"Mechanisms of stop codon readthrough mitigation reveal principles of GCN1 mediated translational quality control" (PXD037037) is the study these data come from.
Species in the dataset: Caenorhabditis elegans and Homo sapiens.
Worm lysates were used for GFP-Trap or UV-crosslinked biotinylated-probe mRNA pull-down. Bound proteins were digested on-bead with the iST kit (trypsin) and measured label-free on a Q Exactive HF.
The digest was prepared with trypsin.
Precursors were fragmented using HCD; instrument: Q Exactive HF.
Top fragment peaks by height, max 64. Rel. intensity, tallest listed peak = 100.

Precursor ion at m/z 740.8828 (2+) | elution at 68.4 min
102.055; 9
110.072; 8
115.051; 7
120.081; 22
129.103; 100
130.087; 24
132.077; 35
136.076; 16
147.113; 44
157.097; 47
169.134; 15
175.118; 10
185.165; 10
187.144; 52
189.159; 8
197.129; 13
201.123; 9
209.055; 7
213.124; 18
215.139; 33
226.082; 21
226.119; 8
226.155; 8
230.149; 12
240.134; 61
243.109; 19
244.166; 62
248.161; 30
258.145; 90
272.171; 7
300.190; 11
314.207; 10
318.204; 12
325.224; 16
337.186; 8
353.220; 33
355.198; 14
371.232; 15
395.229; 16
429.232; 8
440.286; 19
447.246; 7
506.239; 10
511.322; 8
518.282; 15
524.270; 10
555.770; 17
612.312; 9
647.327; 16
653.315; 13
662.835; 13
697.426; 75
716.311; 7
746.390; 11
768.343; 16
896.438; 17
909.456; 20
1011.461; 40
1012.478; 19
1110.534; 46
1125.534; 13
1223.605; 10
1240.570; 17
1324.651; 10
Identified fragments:
147.113,y1
248.161,y2
395.229,y3
524.270,y4
653.315,y5
768.343,y6
896.438,y7
1011.461,y8
506.239,y8(2+)
1110.534,y9
555.770,y9(2+)
612.312,y10(2+)
662.835,y11(2+)
157.097,b2
258.145,b3
371.232,b4
130.087,y1-17
240.134,b3-18
353.220,b4-18
129.103,a2
230.149,a3
187.144,internal TI-28
197.129,internal TI-18
201.123,internal VT
215.139,internal TI
314.207,internal VTI
429.232,internal TIVD
102.055,Imm-E
120.081,Imm-F
Assignment: GVTIVDKDEEFTK
Match confidence: 0.99
Precursor error: +3.6 ppm
Cleavages seen: 11 of 12
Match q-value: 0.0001
Protein match: Acetyl-CoA acetyltransferase homolog, mitochondrial (kat-1, Q22100)
Protein positions: 227-239
Species: Caenorhabditis elegans
Order taken from the database: G1-V2